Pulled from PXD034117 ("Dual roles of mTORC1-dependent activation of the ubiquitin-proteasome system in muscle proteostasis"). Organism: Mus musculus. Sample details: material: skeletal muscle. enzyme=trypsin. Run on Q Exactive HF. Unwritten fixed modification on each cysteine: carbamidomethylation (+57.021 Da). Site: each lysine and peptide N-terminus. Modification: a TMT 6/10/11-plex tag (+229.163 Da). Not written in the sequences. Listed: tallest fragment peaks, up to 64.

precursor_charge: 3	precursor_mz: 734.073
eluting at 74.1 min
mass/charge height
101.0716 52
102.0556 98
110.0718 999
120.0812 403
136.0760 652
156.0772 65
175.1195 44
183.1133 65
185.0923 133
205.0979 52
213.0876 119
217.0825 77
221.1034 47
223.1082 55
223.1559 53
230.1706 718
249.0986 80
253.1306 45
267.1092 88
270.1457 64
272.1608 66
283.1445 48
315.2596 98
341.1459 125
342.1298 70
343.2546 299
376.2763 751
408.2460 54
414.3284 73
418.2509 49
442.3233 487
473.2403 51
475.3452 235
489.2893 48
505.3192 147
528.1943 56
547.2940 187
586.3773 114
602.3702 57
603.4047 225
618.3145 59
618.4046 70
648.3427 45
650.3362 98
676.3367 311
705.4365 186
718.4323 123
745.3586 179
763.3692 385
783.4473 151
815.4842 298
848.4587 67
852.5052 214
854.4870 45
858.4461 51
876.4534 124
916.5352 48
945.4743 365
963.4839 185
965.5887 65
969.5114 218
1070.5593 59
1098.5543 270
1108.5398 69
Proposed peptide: LVPEDADEHLFSLEK
Confidence in the match: 0.99
Modifications: only the fixed ones
Molecular formula: C94[13C]8H160N20[15N]2O31
Theoretical neutral mass: 2199.1829 Da
Bond coverage: 12 of 14
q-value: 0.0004
Protein: Putative glutathione-specific gamma-glutamylcyclotransferase 2 (Chac2, Q9CQG1)
Labelled peaks: y1 at 376.28; y2 at 505.32; y3 at 618.40; y4 at 705.44; y5 at 852.51; y6 at 965.59; b1 at 343.25; b2 at 442.32; b5 at 783.45; b6 at 854.49; b7 at 969.51; b8 at 1098.55; b9^2 at 618.31; a1 at 315.26; a2 at 414.33; a8 at 1070.56; EH-H2O internal at 249.10; EH internal at 267.11; PED internal at 342.13; PEDAD internal at 528.19; immonium E at 102.06; immonium H at 110.07; immonium F at 120.08; cleaved tag at 230.17